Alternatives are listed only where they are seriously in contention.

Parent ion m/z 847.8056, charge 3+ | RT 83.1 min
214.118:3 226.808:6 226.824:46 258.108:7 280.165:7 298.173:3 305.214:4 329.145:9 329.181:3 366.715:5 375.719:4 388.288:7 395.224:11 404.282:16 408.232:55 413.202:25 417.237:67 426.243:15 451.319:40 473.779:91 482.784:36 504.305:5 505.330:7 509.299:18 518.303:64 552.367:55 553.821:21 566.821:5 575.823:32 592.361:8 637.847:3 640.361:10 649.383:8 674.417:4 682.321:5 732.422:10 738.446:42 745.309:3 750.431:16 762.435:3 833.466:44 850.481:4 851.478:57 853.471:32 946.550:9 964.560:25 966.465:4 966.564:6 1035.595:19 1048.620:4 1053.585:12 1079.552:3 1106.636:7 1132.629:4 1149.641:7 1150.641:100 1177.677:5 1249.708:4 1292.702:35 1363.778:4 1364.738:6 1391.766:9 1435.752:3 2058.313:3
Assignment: (tmtpro)-VTSGTTLAAADVPSLDWTK(tmtpro) [0.99]
Calculated monoisotopic mass: 2540.3983 Da | Share of listed intensity explained: 57% | Backbone bonds with an ion: 18 of 18 | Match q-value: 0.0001 | Protein match: Cell wall surface anchor family protein (Bd1712, Q6MMC4) | Species: Bdellovibrio bacteriovorus
Fragment assignments: [(1150.641, "y7"), (851.478, "b6"), (552.367, "y2"), (833.466, "b6-H2O"), (738.446, "y3"), (451.319, "y1"), (1292.702, "b11"), (575.823, "y7 2+"), (853.471, "y4"), (964.560, "b7"), (413.202, "internal PSLD"), (1035.595, "b8"), (750.431, "b5"), (404.282, "b1"), (1053.585, "y6"), (732.422, "b5-H2O"), (329.145, "internal AAAD"), (946.550, "b7-H2O"), (1391.766, "b12"), (592.361, "b3"), (649.383, "b4"), (1106.636, "b9"), (280.165, "internal PSL-H2O"), (258.108, "internal AAD"), (505.330, "b2"), (966.564, "y5"), (1364.738, "y9"), (1177.677, "b10"), (566.821, "y7-H2O 2+"), (1363.778, "a12"), (305.214, "tag ion"), (1132.629, "y7-H2O"), (1249.708, "y8"), (214.118, "internal AAA"), (298.173, "internal PSL")]

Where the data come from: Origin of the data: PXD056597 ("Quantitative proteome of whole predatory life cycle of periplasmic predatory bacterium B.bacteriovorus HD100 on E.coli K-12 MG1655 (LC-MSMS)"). This sample is of Bdellovibrio bacteriovorus HD100 origin. Conditions of this sample: strain: HD100 and K-12 MG1655; material: cell pellet; genotype: wild type; medium: Ca/HEPES buffer. Proteolysis: trypsin. Instrument for these spectra: Orbitrap Fusion Lumos.